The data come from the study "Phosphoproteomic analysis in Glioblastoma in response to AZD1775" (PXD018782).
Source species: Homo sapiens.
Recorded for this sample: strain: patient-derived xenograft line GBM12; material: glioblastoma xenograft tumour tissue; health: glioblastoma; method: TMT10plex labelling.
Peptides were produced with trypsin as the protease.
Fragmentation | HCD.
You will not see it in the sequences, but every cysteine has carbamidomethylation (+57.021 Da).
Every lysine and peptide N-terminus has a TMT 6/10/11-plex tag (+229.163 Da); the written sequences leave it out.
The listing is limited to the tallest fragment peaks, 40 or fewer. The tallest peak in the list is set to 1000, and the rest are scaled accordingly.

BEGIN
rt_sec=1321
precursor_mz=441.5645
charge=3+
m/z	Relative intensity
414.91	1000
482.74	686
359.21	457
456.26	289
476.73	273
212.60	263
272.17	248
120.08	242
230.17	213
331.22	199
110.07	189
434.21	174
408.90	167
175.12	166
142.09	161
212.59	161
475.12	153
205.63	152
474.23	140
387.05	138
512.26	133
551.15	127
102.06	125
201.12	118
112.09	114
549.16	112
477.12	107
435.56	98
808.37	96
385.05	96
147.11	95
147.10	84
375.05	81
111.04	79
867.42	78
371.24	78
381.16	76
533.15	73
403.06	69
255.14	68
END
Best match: EPPY(ph)RVPR [0.99]
Mods: phosphorylation on Y4
Formula: C54[13C]4H93N15[15N]O17P
Calculated mass: 1321.6747 Da
Share of listed intensity explained: 48%
Bonds covered: 5 of 7
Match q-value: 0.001
Residues the ladder does not order: P3-R5
Annotation: {"y7^2": 482.74, "b1": 359.21, "b2": 456.26, "b5^2": 476.73, "y2": 272.17, "tag ion": 230.17, "a1": 331.22, "y6^2": 434.21, "precursor-H3PO4^3": 408.90, "y1": 175.12, "y7-NH3^2": 474.23, "E immonium": 102.06, "R-NH3 immonium": 112.09, "precursor-H2O^3": 435.56, "y6": 867.42, "y3": 371.24, "y2-NH3": 255.14}